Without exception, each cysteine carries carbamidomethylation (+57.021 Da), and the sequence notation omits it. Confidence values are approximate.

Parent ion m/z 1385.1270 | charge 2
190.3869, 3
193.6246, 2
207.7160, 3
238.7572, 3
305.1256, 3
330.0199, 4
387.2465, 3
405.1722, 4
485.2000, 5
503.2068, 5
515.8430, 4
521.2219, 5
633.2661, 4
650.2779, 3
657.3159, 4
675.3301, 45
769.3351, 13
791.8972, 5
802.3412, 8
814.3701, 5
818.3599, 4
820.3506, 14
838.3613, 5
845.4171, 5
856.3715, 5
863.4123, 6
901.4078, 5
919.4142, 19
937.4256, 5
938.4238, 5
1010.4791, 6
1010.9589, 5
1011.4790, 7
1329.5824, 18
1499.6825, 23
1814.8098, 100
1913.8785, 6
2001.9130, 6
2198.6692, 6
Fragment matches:
| m/z | ion |
|---|---|
| 503.2068 | b6-H2O |
| 521.2219 | b6 |
| 650.2779 | b7-H2O |
| 657.3159 | y6-H2O |
| 675.3301 | y6 |
| 769.3351 | b8 |
| 838.3613 | b9-H2O |
| 856.3715 | b9 |
| 863.4123 | y8 |
| 937.4256 | b10-H2O |
| 938.4238 | b10-H2O+i |
| 1010.4791 | y9 |
| 1011.4790 | y9+i |
| 1329.5824 | y12 |
| 1499.6825 | y14 |
| 1814.8098 | y17 |
| 1913.8785 | y18 |
Top candidate: SSASSTFTSVPSMGIGMMFSTPTDNTK (90%)
Modifications: none
Calculated mass: 2768.2343 Da
Cleavages seen: 9 of 26
Source protein: SCY1-like protein 2 (SCYL2, Q6P3W7)
Location: 740-766
Taxon: Homo sapiens
Precursor neutral mass: 2768.239 Da
Order taken from the database: S1-T6, F7-T8, P11-M13, G14-I15, G16-M18, S20-T21, P22-K27

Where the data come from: Biological source: Homo sapiens. Conditions of this sample: strain: A549; material: cells; treatment: TNF-alpha; extract: FLAG-TNF receptor complex pull-down, in-gel digestion; method: SILAC labelling; fraction: 3. The proteins were cleaved with trypsin. The spectra were recorded with HCD fragmentation.